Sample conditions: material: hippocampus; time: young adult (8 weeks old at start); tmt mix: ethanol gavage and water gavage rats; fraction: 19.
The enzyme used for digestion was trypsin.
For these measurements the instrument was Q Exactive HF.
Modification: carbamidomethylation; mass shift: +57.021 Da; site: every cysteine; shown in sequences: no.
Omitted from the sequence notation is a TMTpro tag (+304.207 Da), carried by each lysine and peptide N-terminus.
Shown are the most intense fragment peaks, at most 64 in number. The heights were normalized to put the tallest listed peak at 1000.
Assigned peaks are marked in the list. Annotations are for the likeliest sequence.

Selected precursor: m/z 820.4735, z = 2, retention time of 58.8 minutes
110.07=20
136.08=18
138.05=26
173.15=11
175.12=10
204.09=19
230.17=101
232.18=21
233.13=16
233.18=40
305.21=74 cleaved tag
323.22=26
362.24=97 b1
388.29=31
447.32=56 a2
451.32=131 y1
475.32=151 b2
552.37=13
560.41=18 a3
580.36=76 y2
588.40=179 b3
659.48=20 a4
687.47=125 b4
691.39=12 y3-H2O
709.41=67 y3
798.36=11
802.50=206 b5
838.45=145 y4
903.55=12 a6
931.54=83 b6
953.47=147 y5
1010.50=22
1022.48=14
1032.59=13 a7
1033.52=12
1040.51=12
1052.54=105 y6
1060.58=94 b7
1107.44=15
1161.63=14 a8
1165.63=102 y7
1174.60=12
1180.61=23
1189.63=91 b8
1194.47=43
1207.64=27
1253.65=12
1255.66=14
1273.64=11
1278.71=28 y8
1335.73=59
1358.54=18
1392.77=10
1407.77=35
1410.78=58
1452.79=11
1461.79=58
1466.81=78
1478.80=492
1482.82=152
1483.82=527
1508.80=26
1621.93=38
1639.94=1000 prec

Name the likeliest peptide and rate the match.
GILVDEEEK
Posterior probability: 99%
Not ruled out: n/a

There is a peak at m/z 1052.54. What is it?
At m/z 1052.54 the ion is y6, which denotes the last 6 residues (VDEEEK), charge 1+.

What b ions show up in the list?
b1, b2, b3, b4, b5, b6, b7 and b8.

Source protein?
Alpha-adducin (Add1, Q63028), residues 275 to 283.